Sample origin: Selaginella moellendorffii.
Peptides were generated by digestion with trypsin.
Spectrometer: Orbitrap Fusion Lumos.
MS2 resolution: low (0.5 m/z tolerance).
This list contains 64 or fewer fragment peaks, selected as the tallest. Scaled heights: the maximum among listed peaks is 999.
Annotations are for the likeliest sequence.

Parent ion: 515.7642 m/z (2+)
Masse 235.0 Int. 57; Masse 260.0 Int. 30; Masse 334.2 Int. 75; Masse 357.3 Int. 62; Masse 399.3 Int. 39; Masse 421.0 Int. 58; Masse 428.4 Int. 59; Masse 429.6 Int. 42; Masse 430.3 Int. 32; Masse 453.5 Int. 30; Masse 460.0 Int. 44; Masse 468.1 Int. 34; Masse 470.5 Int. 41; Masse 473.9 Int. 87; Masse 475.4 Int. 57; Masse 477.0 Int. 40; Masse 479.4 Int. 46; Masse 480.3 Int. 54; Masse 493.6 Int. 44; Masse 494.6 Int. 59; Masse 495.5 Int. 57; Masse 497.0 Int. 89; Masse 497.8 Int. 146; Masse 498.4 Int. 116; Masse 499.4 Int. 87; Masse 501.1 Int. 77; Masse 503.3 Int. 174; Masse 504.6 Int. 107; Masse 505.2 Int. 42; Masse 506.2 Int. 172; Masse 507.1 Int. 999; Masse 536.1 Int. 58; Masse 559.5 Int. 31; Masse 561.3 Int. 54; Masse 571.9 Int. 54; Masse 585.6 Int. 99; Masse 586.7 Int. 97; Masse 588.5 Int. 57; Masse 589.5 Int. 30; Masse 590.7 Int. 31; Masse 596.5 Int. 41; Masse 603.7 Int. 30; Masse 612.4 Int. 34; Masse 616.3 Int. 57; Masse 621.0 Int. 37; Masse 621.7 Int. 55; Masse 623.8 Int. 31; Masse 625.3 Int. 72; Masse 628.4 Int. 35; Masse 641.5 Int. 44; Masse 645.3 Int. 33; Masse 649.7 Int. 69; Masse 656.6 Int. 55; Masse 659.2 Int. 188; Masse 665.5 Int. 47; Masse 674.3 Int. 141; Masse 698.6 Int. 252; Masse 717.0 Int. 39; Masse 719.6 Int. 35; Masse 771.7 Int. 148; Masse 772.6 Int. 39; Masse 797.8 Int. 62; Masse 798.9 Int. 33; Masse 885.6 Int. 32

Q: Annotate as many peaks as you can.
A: 357.3 (y3), 470.5 (y4), 585.6 (y5), 771.7 (y6), 561.3 (b5), 674.3 (b6), 453.5 (y4-NH3), 428.4 (b4-H2O), 507.1 (parent-H2O²⁺), 772.6 (y6+i)

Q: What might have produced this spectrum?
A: DGSWDLPLK, probability 99%